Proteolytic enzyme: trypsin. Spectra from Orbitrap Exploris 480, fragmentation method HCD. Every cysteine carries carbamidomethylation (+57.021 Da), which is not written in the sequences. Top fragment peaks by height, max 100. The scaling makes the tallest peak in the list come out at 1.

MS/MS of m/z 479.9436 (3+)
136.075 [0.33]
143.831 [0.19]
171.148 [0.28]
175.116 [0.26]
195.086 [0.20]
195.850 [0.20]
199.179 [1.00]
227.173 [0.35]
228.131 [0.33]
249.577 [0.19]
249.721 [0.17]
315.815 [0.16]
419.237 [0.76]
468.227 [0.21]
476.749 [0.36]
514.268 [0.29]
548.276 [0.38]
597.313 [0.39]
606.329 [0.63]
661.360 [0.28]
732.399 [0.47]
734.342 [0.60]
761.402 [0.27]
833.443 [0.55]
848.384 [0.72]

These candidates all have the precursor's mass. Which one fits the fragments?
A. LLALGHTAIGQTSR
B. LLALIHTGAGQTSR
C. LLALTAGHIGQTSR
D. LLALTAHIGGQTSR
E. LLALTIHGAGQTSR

The answer is LLALGHTAIGQTSR, option A.

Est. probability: 99%
Ions assigned: y1 (175.116), internal GH (195.086), a2 (199.179), b2 (227.173), y9-H2O 2+ (476.749), y10 2+ (514.268), y5 (548.276), y12-H2O 2+ (597.313), y12 2+ (606.329), y6 (661.360), y7 (732.399), y8 (833.443)